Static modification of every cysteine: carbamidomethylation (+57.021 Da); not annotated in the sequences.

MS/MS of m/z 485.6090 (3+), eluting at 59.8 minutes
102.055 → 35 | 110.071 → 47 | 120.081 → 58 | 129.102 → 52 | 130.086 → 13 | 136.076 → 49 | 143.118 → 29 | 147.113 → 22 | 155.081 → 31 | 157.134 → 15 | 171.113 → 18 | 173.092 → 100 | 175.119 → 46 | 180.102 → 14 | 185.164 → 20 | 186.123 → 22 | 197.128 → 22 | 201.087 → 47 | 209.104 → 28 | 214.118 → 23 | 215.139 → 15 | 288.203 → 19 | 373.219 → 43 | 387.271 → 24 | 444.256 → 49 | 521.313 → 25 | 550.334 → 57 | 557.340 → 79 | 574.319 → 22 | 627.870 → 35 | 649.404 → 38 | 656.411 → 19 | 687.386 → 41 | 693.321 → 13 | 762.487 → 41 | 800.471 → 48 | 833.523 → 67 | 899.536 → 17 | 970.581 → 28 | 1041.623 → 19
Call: AENVAHALVYVIR
ID confidence: very strong, 99%
Elemental formula: C66H107N19O18; Calculated monoisotopic mass: 1453.8041 Da; Mass error: +0.7 ppm; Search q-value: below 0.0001; Protein: 15-hydroxyprostaglandin dehydrogenase [NAD(+)]-like (A0A7M7G6X8); Species: Nasonia vitripennis; Precursor neutral mass: 1453.805 Da
Peak annotations:
mz,ion
173.092,a2
833.523,y7
550.334,y4
136.076,imm(Y)
110.071,imm(H)
201.087,b2
175.119,y1
762.487,y6
649.404,y5
627.870,y11^2
102.055,imm(E)
143.118,int(VA-CO)
209.104,int(AH)
970.581,y8
521.313,y9^2
387.271,y3
214.118,int(NV)
186.123,int(NV-CO)
1041.623,y9
288.203,y2
171.113,int(VA)

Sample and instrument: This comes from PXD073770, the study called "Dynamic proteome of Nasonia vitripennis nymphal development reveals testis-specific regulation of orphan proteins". Organism: Nasonia vitripennis. The protein sample was treated with trypsin for digestion. Source instrument: Q Exactive HF.